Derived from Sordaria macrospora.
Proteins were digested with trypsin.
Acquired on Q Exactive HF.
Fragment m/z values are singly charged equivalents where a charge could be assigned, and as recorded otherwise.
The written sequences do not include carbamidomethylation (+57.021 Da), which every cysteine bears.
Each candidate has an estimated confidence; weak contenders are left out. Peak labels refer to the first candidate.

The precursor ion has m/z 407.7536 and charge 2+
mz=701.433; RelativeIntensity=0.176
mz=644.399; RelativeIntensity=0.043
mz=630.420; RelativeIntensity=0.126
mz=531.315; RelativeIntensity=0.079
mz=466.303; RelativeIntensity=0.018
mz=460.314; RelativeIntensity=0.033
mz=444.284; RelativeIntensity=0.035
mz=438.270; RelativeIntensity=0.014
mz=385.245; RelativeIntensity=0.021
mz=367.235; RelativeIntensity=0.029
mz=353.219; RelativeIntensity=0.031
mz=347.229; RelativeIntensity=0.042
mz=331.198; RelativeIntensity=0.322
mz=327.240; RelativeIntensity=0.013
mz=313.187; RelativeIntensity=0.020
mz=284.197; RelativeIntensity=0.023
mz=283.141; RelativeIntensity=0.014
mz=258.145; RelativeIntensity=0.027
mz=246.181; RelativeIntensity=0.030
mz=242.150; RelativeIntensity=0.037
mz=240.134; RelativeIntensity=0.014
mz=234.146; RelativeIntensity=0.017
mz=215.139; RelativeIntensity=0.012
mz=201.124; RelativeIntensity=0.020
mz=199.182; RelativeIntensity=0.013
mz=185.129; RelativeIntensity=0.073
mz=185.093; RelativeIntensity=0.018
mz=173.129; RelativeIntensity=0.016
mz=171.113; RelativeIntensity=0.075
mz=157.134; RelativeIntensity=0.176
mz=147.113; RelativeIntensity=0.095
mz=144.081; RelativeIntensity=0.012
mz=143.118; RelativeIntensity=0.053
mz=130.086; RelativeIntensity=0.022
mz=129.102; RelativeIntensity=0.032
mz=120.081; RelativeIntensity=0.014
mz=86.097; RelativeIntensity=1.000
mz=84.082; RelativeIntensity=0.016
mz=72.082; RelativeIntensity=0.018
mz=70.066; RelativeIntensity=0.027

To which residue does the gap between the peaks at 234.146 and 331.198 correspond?
The distance between the peaks is 97.052, which fits the residue mass of proline (P), 97.053.

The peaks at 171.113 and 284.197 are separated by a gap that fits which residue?
The spacing of 113.084 matches leucine or isoleucine (L/I), whose residue mass is 113.084.

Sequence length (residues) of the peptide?
Residue count: 8.

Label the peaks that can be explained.
147.113 -> y1; 234.146 -> y2; 331.198 -> y3; 444.284 -> y4; 531.315 -> y5; 644.399 -> y6; 171.113 -> b2; 284.197 -> b3; 129.102 -> y1-H2O; 130.086 -> y1-NH3; 313.187 -> y3-H2O; 353.219 -> b4-H2O; 466.303 -> b5-H2O; 143.118 -> a2; 173.129 -> internal-LS-CO; 185.093 -> internal-PS; 201.124 -> internal-LS; 240.134 -> internal-GLS-H2O; 258.145 -> internal-GLS; 70.066 -> Imm-P; 84.082 -> Imm-K-NH3; 86.097 -> Imm-L/I

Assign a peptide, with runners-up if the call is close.
LGLSLPSK
Assignment confidence: almost certain

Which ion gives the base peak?
m/z 86.097 represents Imm-L/I, namely the immonium ion of leucine or isoleucine.

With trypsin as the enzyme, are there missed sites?
Zero.

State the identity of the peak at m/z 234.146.
m/z 234.146: y2, the last 2 residues (SK), charge 1+.